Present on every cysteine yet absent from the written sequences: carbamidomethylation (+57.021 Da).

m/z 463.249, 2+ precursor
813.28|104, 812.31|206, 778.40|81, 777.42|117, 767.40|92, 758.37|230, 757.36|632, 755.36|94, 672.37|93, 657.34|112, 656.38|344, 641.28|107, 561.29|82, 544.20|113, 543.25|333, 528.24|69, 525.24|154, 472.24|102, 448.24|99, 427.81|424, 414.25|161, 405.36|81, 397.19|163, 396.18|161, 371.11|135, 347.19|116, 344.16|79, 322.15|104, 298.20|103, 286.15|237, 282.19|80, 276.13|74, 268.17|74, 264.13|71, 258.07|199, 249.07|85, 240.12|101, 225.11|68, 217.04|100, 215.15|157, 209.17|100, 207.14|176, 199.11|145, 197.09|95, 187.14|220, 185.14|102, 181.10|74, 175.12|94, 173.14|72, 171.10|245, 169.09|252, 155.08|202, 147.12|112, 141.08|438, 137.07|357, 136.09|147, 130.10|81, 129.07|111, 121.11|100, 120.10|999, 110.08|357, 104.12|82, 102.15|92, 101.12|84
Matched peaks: 155.08 y1 +K(+8) | 286.15 y2 +M | 414.25 y3 +Q | 543.25 y4 +E | 656.38 y5 +I | 757.36 y6 +T | 427.81 y7++ +P | 169.09 b2 +AP | 137.07 y1-H2O | 268.17 y2-H2O | 396.18 y3-H2O | 397.19 y3-NH3 | 525.24 y4-H2O | 141.08 a2 | 104.12 imm M | 544.20 y4 iso1 | 657.34 y5 iso1 | 758.37 y6 iso1
Peptide call: APTIEQMK(+8) - 99%
Modifications: a heavy SILAC label on K8
Elemental formula: C33[13C]6H68N8[15N]2O13S
Share of listed intensity explained: 42%
Backbone bonds with an ion: 7 of 7
Species: Homo sapiens
Precursor neutral mass: 924.483 Da
Residues whose order the peaks leave open: none

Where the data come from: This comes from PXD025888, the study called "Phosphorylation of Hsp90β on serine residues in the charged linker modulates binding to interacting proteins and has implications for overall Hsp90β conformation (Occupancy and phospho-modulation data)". The sample was prepared from Homo sapiens. For these measurements the instrument was Orbitrap Fusion. The fragment scans are low resolution (about ±0.5 m/z).